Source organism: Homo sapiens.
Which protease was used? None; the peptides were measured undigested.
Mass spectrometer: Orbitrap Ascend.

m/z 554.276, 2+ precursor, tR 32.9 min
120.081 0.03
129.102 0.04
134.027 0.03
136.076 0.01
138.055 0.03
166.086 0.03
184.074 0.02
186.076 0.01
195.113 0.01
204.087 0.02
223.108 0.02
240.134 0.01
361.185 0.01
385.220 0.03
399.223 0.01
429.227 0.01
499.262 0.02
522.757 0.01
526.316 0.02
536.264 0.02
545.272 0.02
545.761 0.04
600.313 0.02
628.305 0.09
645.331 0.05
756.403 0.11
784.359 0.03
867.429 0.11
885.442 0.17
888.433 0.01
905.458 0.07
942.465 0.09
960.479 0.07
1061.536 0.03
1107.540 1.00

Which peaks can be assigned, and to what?
y1 166.086, y2 223.108, b3 385.220, b4 499.262, b5 628.305, b6 756.403, b7 885.442, b8 942.465, b7-H2O 867.429, a5 600.313, parent-H2O^2+ 545.272, parent-NH3^2+ 545.761, parent 1107.540, immonium F 120.081

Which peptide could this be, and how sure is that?
1. RLDNEKEGF, very high, 99%

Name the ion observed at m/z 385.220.
The annotation at m/z 385.220 is b3, which stands for the first 3 residues (RLD), charge 1+.

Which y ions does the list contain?
y1 and y2.